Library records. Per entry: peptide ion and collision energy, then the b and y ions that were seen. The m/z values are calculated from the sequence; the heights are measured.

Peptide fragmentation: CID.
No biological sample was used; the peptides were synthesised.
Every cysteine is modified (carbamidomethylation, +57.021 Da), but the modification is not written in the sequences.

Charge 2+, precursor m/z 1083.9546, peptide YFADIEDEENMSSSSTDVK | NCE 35
810.384 ... 100 = y8
1557.622 ... 93 = y14
1428.579 ... 75 = y13
1055.467 ... 61 = y10
1184.510 ... 56 = y11
1357.525 ... 53 = b11
723.352 ... 45 = y7
1313.553 ... 36 = y12
941.424 ... 34 = y9
636.320 ... 27 = y6
1921.728 ... 26 = b17
1670.706 ... 25 = y15
983.399 ... 23 = b8
1444.557 ... 20 = b12
1785.733 ... 20 = y16
610.287 ... 18 = b5
854.357 ... 18 = b7
549.288 ... 16 = y5
1112.442 ... 16 = b9
1226.485 ... 15 = b10
739.330 ... 13 = b6
497.203 ... 12 = b4
928.889 ... 11 = y17 2+
1618.621 ... 11 = b14
462.256 ... 10 = y4
1856.770 ... 10 = y17
1531.589 ... 7 = b13
592.759 ... 6 = y11 2+
1705.653 ... 6 = b15
1806.701 ... 5 = b16
361.208 ... 4 = y3
382.176 ... 4 = b3
893.370 ... 4 = y16 2+
1002.423 ... 3 = y18 2+
835.857 ... 2 = y15 2+

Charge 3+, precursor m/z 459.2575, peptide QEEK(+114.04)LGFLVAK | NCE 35
634.392 ... 100 = y6
577.371 ... 28 = y5
371.690 ... 26 = b5 2+
317.218 ... 24 = y3
430.302 ... 24 = y4
289.189 ... 7 = y5 2+
374.242 ... 7 = y7 2+
747.476 ... 7 = y7
218.150 ... 6 = y2
400.201 ... 6 = b6 2+
495.311 ... 6 = y8 2+
530.277 ... 5 = b8 2+
387.151 ... 4 = b3
559.832 ... 4 = y9 2+
315.148 ... 3 = b4 2+
473.735 ... 3 = b7 2+
615.330 ... 3 = b10 2+
147.113 ... 2 = y1
579.811 ... 2 = b9 2+
624.353 ... 2 = y10 2+
629.289 ... 2 = b4
742.373 ... 2 = b5
215.655 ... 1 = y4 2+
258.108 ... 1 = b2

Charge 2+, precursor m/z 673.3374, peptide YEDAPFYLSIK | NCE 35
867.497 ... 100 = y7
1053.562 ... 79 = y9
479.177 ... 28 = b4
293.113 ... 27 = b2
408.140 ... 25 = b3
527.284 ... 19 = y9 2+
938.535 ... 17 = y8
347.229 ... 8 = y3
460.313 ... 7 = y4
623.376 ... 7 = y5
999.446 ... 5 = b8
312.192 ... 4 = y5 2+
770.445 ... 4 = y6
886.362 ... 4 = b7
434.252 ... 3 = y7 2+
576.230 ... 3 = b5
723.298 ... 3 = b6
1182.604 ... 3 = y10
1199.562 ... 3 = b10
260.197 ... 2 = y2
591.806 ... 2 = y10 2+
1086.478 ... 2 = b9

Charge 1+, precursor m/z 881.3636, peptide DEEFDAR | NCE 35
766.337 ... 100 = y6
637.294 ... 47 = y5
508.251 ... 19 = y4
246.156 ... 5 = y2
374.119 ... 3 = b3
707.252 ... 3 = b6
521.188 ... 2 = b4
636.215 ... 2 = b5
361.183 ... 1 = y3